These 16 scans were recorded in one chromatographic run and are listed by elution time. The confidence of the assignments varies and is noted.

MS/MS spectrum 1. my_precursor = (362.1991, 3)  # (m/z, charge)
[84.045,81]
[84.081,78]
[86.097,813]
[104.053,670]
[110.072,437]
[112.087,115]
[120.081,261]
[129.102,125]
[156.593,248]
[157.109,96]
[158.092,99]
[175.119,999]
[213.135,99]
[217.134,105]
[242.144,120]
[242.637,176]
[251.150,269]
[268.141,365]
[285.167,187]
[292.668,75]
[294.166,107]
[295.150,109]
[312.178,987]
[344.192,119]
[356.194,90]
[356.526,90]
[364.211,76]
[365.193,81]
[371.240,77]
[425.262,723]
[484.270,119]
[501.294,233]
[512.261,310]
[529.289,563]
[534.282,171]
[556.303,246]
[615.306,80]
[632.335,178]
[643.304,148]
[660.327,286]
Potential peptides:
  QRPFMIHR, probability 99%
Monoisotopic mass: 1083.5760 Da; Matched intensity: 88%; Backbone bonds with an ion: 5 of 7
Assignments: y(1) (175.119), y(2) (312.178), y(2)(2+) (156.593), y(3) (425.262), y(3)(2+) (213.135), y(4) (556.303), b(2) (285.167), b(4) (529.289), b(5) (660.327), y(1)-H2O (157.109), y(1)-NH3 (158.092), y(2)-H2O (294.166), y(2)-NH3 (295.150), b(2)-NH3 (268.141), b(3)-H2O (364.211), b(3)-NH3 (365.193), b(4)-NH3 (512.261), b(5)-NH3 (643.304), a(4) (501.294), a(5) (632.335), parent-H2O(3+) (356.194), parent-NH3(3+) (356.526), int(IH) (251.150), imm Q-NH3 (84.045), imm L/I (86.097), imm M (104.053), imm H (110.072), imm R-NH3 (112.087), imm F (120.081)

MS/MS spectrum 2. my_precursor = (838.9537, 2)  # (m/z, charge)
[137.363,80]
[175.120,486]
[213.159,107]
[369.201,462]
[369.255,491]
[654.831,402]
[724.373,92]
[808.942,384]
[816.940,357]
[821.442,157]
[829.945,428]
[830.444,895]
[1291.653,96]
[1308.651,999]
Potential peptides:
  VLRPGGTLHFTEHGR, probability 90%
Monoisotopic mass: 1675.8907 Da; Matched intensity: 71%; Backbone bonds with an ion: 4 of 14
Assignments: y(1) (175.120), y(3) (369.201), y(12) (1308.651), y(12)(2+) (654.831), b(2) (213.159), y(13)-NH3(2+) (724.373), parent-H2O(2+) (829.945), parent-NH3(2+) (830.444)

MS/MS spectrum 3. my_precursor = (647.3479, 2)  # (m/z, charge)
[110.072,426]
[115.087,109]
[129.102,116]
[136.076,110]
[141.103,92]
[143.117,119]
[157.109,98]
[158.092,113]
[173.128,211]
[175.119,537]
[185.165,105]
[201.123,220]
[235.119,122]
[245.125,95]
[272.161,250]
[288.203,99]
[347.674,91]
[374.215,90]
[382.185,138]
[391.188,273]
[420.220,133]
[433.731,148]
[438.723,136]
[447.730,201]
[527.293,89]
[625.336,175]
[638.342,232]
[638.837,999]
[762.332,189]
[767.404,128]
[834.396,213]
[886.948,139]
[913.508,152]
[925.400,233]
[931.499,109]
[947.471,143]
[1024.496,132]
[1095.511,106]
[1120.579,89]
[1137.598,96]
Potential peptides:
  RLQESFGLTSR, probability 99%
Monoisotopic mass: 1292.6837 Da; Matched intensity: 36%; Backbone bonds with an ion: 5 of 10
Assignments: y(1) (175.119), y(7) (767.404), y(9) (1024.496), y(10) (1137.598), b(4) (527.293), b(8) (931.499), y(1)-H2O (157.109), y(1)-NH3 (158.092), y(2)-NH3 (245.125), parent-H2O(2+) (638.342), parent-NH3(2+) (638.837)
Likely co-fragmented peptide: SIAVYSDADAGAR, charge 2, m/z 648.31; its peaks: b(2) (201.123), b(3) (272.161), y(4) (374.215), y(8) (762.332), y(9) (925.400), y(11) (1095.511)

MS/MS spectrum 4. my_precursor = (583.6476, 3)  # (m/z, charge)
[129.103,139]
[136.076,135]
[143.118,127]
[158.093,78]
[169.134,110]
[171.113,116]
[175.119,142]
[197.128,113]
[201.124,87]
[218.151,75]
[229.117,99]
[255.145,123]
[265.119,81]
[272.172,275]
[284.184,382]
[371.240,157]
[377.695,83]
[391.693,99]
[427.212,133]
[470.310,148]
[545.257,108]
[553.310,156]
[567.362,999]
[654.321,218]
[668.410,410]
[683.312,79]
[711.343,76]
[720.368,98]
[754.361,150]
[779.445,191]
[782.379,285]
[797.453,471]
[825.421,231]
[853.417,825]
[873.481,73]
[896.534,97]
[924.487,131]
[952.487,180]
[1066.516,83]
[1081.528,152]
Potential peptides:
  VERGPDGAAVETPVVPR, probability 99%
Monoisotopic mass: 1747.9217 Da; Matched intensity: 82%; Backbone bonds with an ion: 12 of 16
Assignments: y(1) (175.119), y(2) (272.172), y(3) (371.240), y(4) (470.310), y(5) (567.362), y(5)(2+) (284.184), y(6) (668.410), y(7) (797.453), b(2) (229.117), b(6) (654.321), b(7) (711.343), b(8) (782.379), b(8)(2+) (391.693), b(9) (853.417), b(9)(2+) (427.212), b(10) (952.487), b(11) (1081.528), y(1)-NH3 (158.093), y(2)-NH3 (255.145), y(7)-H2O (779.445), a(2) (201.124), a(9) (825.421), a(10) (924.487), int(AV-CO) (143.118), int(PV-CO) (169.134), int(AV) (171.113), int(PV) (197.128)

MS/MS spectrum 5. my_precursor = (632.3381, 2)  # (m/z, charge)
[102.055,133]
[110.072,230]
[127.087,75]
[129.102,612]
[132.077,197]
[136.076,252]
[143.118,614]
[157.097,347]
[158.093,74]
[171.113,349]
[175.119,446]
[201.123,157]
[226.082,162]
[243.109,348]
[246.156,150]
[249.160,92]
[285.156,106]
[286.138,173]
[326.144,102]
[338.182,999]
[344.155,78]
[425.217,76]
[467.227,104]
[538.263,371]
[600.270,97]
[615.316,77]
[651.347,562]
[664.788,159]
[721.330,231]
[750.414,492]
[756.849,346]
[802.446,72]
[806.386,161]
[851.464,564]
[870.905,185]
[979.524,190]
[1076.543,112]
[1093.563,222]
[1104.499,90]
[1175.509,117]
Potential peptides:
  AVNQTVIAEYR, probability 99%
Monoisotopic mass: 1262.6619 Da; Matched intensity: 63%; Backbone bonds with an ion: 9 of 10
Assignments: y(1) (175.119), y(2) (338.182), y(3) (467.227), y(4) (538.263), y(5) (651.347), y(6) (750.414), y(7) (851.464), y(8) (979.524), y(9) (1093.563), b(2) (171.113), b(3) (285.156), y(1)-NH3 (158.093), y(9)-NH3 (1076.543), a(2) (143.118), int(TV) (201.123), int(NQ) (243.109), int(NQT-H2O) (326.144), int(NQT) (344.155), imm E (102.055), imm Y (136.076)

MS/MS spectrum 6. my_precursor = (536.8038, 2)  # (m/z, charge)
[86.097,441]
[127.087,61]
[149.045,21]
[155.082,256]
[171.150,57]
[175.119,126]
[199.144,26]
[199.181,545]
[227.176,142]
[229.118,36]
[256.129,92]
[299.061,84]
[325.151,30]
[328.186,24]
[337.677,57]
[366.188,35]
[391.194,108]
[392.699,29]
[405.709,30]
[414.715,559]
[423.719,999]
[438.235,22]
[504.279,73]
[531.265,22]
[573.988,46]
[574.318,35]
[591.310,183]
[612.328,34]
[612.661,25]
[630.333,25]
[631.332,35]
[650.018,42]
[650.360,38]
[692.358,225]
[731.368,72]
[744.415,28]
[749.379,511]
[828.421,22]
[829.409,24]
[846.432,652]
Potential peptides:
  LLPGTSLSER, probability 99%
Monoisotopic mass: 1071.5924 Da; Matched intensity: 88%; Backbone bonds with an ion: 7 of 9
Assignments: y(1) (175.119), y(3) (391.194), y(4) (504.279), y(5) (591.310), y(6) (692.358), y(7) (749.379), y(8) (846.432), y(8)(2+) (423.719), b(2) (227.176), y(6)-H2O(2+) (337.677), y(7)-H2O (731.368), y(7)-H2O(2+) (366.188), y(8)-H2O (828.421), y(8)-NH3 (829.409), y(8)-H2O(2+) (414.715), a(2) (199.181), int(PG-CO) (127.087), int(PG) (155.082), int(PGT) (256.129), imm L/I (86.097)

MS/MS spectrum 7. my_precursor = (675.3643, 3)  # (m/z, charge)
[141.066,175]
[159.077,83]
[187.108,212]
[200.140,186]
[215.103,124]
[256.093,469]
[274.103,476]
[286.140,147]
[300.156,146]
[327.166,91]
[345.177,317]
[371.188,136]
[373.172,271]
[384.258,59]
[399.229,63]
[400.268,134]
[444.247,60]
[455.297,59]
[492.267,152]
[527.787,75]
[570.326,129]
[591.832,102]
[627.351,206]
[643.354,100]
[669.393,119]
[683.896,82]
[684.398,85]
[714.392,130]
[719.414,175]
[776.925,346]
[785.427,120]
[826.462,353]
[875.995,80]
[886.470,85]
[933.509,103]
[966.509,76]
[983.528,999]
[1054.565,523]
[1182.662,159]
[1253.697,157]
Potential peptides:
  GTDVVDAIAKAPTAAQDRPK, probability 99%
Monoisotopic mass: 2023.0698 Da; Matched intensity: 91%; Backbone bonds with an ion: 15 of 19
Assignments: y(3) (400.268), y(5) (643.354), y(6) (714.392), y(7) (785.427), y(8) (886.470), y(9) (983.528), y(9)(2+) (492.267), y(10) (1054.565), y(10)(2+) (527.787), y(11) (1182.662), y(11)(2+) (591.832), y(12) (1253.697), y(12)(2+) (627.351), y(13)(2+) (683.896), y(14)(2+) (719.414), y(15)(2+) (776.925), y(16)(2+) (826.462), y(17)(2+) (875.995), y(18)(2+) (933.509), b(2) (159.077), b(3) (274.103), b(4) (373.172), y(9)-NH3 (966.509), b(2)-H2O (141.066), b(3)-H2O (256.093), a(4) (345.177), int(DV-CO) (187.108), int(AK) (200.140), int(DV) (215.103), int(VDA) (286.140), int(DAI) (300.156), int(AIAK) (384.258), y(13)(2+) iso1 (684.398)

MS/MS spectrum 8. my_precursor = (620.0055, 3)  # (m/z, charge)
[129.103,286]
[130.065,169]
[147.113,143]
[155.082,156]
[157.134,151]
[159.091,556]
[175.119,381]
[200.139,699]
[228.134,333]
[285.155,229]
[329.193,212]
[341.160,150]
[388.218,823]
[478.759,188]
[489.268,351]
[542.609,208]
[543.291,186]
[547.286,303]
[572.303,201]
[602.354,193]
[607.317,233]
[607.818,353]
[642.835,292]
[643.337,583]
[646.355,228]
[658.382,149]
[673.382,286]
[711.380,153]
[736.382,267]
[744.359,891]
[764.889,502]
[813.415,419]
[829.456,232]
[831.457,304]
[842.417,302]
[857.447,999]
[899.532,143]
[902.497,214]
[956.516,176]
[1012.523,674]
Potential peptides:
  RLDSSGGAIVASAAITPGSK, probability 90%
Monoisotopic mass: 1856.9956 Da; Matched intensity: 38%; Backbone bonds with an ion: 9 of 19
Assignments: y(1) (147.113), y(4) (388.218), y(5) (489.268), y(6) (602.354), y(7) (673.382), y(9) (831.457), y(10) (902.497), b(8) (744.359), b(9) (857.447), b(10) (956.516), b(10)(2+) (478.759), y(1)-H2O (129.103), a(9) (829.456)
Likely co-fragmented peptide: NIGIMAHIDAGK, charge 2, m/z 620.33; its peaks: b(2) (228.134), b(3) (285.155), y(7) (711.380), y(8) (842.417), y(10) (1012.523)

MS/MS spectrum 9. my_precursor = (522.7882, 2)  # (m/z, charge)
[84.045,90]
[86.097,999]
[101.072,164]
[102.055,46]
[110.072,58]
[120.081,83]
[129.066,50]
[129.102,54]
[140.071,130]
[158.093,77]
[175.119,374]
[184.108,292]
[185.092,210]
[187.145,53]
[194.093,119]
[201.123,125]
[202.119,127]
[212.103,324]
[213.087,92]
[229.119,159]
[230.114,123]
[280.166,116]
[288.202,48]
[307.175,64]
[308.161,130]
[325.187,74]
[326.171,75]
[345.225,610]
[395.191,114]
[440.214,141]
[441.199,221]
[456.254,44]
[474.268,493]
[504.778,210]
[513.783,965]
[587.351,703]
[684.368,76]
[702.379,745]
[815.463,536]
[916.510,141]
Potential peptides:
  QTLDLEGLR, probability 99%
Monoisotopic mass: 1043.5611 Da; Matched intensity: 82%; Backbone bonds with an ion: 8 of 8
Assignments: y(1) (175.119), y(2) (288.202), y(3) (345.225), y(4) (474.268), y(5) (587.351), y(6) (702.379), y(7) (815.463), y(8) (916.510), b(2) (230.114), y(1)-NH3 (158.093), y(4)-H2O (456.254), y(6)-H2O (684.368), b(2)-H2O (212.103), b(2)-NH3 (213.087), b(3)-H2O (325.187), b(3)-NH3 (326.171), b(4)-H2O (440.214), b(4)-NH3 (441.199), a(1) (101.072), a(2) (202.119), parent-H2O(2+) (513.783), int(LD-CO) (201.123), int(LD) (229.119), imm E-H2O (84.045), imm L/I (86.097), imm E (102.055)

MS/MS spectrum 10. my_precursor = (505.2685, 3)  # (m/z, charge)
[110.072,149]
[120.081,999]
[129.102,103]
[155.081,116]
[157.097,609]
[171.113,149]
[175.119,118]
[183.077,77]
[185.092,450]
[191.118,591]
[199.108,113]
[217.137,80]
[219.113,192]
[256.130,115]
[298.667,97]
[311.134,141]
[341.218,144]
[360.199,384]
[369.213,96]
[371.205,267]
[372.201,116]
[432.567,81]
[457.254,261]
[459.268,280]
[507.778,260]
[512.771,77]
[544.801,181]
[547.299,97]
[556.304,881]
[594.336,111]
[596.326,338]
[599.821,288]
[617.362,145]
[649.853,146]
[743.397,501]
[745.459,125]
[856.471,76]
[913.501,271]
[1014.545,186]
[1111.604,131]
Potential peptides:
  FAPSPTGIFHVGGAR, probability 99%
Monoisotopic mass: 1512.7837 Da; Matched intensity: 83%; Backbone bonds with an ion: 11 of 14
Assignments: y(1) (175.119), y(4) (360.199), y(5) (459.268), y(6) (596.326), y(6)(2+) (298.667), y(7) (743.397), y(7)(2+) (372.201), y(8) (856.471), y(9) (913.501), y(9)(2+) (457.254), y(10) (1014.545), y(10)(2+) (507.778), y(11) (1111.604), y(11)(2+) (556.304), y(12)(2+) (599.821), y(13)(3+) (432.567), b(2) (219.113), y(11)-H2O(2+) (547.299), a(2) (191.118), int(VG-CO) (129.102), int(VG) (157.097), int(GI) (171.113), int(PS) (185.092), int(PT) (199.108), int(APS) (256.130), int(PTGI) (369.213), imm H (110.072), imm F (120.081)

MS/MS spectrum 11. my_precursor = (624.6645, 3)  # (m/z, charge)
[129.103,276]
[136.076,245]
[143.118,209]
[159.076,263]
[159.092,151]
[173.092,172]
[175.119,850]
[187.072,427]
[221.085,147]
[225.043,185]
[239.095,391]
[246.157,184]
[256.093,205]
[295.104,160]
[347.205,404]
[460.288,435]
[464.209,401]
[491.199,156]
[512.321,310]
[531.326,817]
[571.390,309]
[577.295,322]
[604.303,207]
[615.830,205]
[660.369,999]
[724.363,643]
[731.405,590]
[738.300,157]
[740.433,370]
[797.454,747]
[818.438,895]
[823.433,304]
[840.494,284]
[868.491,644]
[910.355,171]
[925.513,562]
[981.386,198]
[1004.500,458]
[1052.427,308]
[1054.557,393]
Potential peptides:
  RLLELDGAGESAEALTAR, probability 99%
Monoisotopic mass: 1870.9749 Da; Matched intensity: 62%; Backbone bonds with an ion: 13 of 17
Assignments: y(1) (175.119), y(2) (246.157), y(3) (347.205), y(4) (460.288), y(5) (531.326), y(6) (660.369), y(7) (731.405), y(8) (818.438), y(10) (1004.500), b(4) (512.321), b(6) (740.433), b(7) (797.454), b(8) (868.491), b(9) (925.513), b(10) (1054.557), a(8) (840.494), int(SA) (159.076), int(TA) (173.092)
Likely co-fragmented peptide: EGHADEVGDAAVFLSSDR, charge 3, m/z 625.62; its peaks: b(2) (187.072), y(4) (464.209), y(5) (577.295), y(6) (724.363), y(7) (823.433), b(9) (910.355), b(11) (1052.427)

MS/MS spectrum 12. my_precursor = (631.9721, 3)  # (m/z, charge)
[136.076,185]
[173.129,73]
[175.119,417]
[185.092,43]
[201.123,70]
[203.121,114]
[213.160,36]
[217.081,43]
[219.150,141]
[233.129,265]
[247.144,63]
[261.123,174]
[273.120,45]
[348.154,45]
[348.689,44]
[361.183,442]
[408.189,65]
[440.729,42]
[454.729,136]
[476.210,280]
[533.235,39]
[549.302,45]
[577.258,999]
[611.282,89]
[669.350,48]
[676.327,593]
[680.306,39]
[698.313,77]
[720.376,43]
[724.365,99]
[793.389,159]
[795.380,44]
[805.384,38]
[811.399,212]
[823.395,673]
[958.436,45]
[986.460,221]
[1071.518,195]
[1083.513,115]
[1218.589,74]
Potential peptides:
  FDKGYISPYFVTDADR, probability 99%
Monoisotopic mass: 1892.8945 Da; Matched intensity: 91%; Backbone bonds with an ion: 10 of 15
Assignments: y(1) (175.119), y(3) (361.183), y(4) (476.210), y(5) (577.258), y(6) (676.327), y(7) (823.395), y(8) (986.460), y(9) (1083.513), b(5) (611.282), b(6) (724.365), b(7) (811.399), b(8)(2+) (454.729), b(9) (1071.518), b(10) (1218.589), y(2)-NH3 (273.120), y(7)-H2O (805.384), b(7)-H2O (793.389), int(IS-CO) (173.129), int(SP) (185.092), int(IS) (201.123), int(TD) (217.081), int(FV-CO) (219.150), int(PY-CO) (233.129), int(FV) (247.144), int(PY) (261.123), int(SPY) (348.154), int(PYF) (408.189), imm Y (136.076)

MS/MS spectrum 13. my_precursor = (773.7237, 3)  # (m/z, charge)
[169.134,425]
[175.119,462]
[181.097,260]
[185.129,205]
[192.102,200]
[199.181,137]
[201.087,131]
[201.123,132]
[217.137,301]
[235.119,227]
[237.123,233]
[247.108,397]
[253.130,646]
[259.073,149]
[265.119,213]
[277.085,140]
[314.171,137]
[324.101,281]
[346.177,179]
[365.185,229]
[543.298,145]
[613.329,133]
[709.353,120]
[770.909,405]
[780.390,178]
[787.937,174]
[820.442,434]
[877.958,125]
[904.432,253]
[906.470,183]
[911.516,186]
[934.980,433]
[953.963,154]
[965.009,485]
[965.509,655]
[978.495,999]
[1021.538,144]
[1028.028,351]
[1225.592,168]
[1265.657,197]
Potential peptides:
  YTVSGGDVGGTVAEILAADRPDR, probability 60%
  YTVSGGDVGGTVAELLAADRPDR, probability 25%
These differ only by I and L, which have the same mass.
Assignments for the leading candidate: y(1) (175.119), y(4) (543.298), y(6)(2+) (365.185), y(15)(2+) (770.909), y(16)(2+) (820.442), y(17)(2+) (877.958), y(18)(2+) (906.470), y(19)(2+) (934.980), y(20)(2+) (978.495), y(21)(2+) (1028.028), b(2) (265.119), b(2)-H2O (247.108), b(3)-H2O (346.177), a(2) (237.123), int(LA) (185.129), int(AE) (201.087), int(TV) (201.123), int(AEI) (314.171)

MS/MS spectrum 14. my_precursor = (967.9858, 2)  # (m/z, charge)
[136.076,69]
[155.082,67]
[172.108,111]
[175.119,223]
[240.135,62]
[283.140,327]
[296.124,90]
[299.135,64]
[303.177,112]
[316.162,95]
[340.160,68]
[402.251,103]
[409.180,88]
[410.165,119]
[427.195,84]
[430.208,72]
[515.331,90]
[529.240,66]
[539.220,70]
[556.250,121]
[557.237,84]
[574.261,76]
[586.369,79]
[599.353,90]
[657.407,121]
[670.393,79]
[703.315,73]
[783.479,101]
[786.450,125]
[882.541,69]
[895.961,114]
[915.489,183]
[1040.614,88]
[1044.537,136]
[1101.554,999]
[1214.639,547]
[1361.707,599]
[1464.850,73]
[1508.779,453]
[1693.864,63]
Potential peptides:
  SGPGQFFLGEEEAALVQR, probability 99%
Monoisotopic mass: 1933.9534 Da; Matched intensity: 83%; Backbone bonds with an ion: 16 of 17
Assignments: y(1) (175.119), y(2) (303.177), y(3) (402.251), y(4) (515.331), y(5) (586.369), y(6) (657.407), y(7) (786.450), y(8) (915.489), y(9) (1044.537), y(10) (1101.554), y(11) (1214.639), y(12) (1361.707), y(13) (1508.779), y(15) (1693.864), y(16)(2+) (895.961), b(4) (299.135), b(5) (427.195), b(6) (574.261), b(5)-H2O (409.180), b(5)-NH3 (410.165), b(6)-H2O (556.250), b(6)-NH3 (557.237), b(7)-H2O (703.315), int(GP) (155.082), int(PGQ) (283.140), int(GPGQ) (340.160), int(PGQF) (430.208)

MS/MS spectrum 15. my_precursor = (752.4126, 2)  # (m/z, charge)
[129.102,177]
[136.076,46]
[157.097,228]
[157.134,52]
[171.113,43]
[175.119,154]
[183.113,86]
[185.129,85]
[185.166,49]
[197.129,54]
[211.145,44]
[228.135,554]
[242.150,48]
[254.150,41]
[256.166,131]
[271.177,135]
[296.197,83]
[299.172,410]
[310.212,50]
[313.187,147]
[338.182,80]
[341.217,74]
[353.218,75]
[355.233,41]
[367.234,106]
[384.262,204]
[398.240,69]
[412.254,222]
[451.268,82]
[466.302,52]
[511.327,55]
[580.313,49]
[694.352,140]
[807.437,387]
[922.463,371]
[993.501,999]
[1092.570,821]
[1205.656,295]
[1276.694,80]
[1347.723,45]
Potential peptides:
  GVAALVADLNELYR, probability 99%
Monoisotopic mass: 1502.8093 Da; Matched intensity: 86%; Backbone bonds with an ion: 12 of 13
Assignments: y(1) (175.119), y(2) (338.182), y(3) (451.268), y(4) (580.313), y(5) (694.352), y(6) (807.437), y(7) (922.463), y(8) (993.501), y(9) (1092.570), y(10) (1205.656), y(11) (1276.694), y(12) (1347.723), b(2) (157.097), b(3) (228.135), b(4) (299.172), b(5) (412.254), b(6) (511.327), a(2) (129.102), a(4) (271.177), a(5) (384.262), int(AL-CO) (157.134), int(VA) (171.113), int(AL) (185.129), int(VAA) (242.150), int(AAL) (256.166), int(VAAL) (355.233), imm Y (136.076)

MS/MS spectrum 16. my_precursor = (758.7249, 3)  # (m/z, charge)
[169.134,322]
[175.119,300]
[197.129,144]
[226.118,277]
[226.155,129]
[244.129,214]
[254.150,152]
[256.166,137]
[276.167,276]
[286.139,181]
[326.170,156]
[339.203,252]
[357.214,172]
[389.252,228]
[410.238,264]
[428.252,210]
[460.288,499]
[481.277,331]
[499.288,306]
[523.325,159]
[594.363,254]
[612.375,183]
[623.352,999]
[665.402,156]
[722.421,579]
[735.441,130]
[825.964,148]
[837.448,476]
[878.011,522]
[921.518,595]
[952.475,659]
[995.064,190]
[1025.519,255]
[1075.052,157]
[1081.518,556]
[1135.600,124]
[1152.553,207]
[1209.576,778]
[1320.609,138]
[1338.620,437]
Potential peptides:
  AATLAALAGPVEGAEDDVYALTR, probability 99%
Monoisotopic mass: 2273.1539 Da; Matched intensity: 80%; Backbone bonds with an ion: 17 of 22
Assignments: y(1) (175.119), y(2) (276.167), y(3) (389.252), y(4) (460.288), y(5) (623.352), y(6) (722.421), y(7) (837.448), y(8) (952.475), y(9) (1081.518), y(10) (1152.553), y(11) (1209.576), y(12) (1338.620), b(3) (244.129), b(4) (357.214), b(5) (428.252), b(6) (499.288), b(7) (612.375), y(12)-H2O (1320.609), b(3)-H2O (226.118), b(4)-H2O (339.203), b(5)-H2O (410.238), b(6)-H2O (481.277), b(7)-H2O (594.363), b(8)-H2O (665.402), int(PV-CO) (169.134), int(PV) (197.129), int(GPV) (254.150), int(LAA) (256.166), int(VEG) (286.139), int(PVE) (326.170)

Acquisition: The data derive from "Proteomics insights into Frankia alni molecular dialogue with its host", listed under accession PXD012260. The specimen is from Frankia alni ACN14a. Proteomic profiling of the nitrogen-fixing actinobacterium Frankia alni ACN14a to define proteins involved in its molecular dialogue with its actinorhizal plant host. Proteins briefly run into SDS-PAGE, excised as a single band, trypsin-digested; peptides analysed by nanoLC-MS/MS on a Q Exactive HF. Experimental condition: strain: ACN14a. Enzymatic digestion was performed using trypsin.